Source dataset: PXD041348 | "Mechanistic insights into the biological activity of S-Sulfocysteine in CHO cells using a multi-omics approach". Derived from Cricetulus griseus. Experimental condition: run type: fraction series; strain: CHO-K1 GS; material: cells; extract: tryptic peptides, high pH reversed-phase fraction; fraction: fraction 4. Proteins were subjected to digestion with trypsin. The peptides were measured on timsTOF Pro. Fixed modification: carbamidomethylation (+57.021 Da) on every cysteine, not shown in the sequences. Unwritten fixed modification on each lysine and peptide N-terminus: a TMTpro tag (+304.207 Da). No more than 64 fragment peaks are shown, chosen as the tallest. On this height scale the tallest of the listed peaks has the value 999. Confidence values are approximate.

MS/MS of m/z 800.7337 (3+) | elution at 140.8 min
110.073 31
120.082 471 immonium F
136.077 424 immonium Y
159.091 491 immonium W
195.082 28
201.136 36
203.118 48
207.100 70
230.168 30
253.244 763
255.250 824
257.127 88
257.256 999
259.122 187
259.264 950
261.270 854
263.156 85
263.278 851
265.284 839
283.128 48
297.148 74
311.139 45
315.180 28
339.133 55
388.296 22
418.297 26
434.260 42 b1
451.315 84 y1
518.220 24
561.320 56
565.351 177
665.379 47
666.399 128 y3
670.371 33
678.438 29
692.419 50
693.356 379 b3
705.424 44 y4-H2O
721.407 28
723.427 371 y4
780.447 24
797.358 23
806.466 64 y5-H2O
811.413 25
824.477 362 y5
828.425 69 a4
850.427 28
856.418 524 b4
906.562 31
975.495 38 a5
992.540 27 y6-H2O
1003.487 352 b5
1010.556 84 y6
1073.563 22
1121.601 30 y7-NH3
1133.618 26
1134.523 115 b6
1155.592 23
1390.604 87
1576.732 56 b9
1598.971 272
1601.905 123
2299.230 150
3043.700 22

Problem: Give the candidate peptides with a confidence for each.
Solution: {"EMQYFMQQWTGTNK": "99%"}

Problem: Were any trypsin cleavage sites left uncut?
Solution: Zero.

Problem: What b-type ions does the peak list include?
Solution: b1, b3, b4, b5, b6 and b9.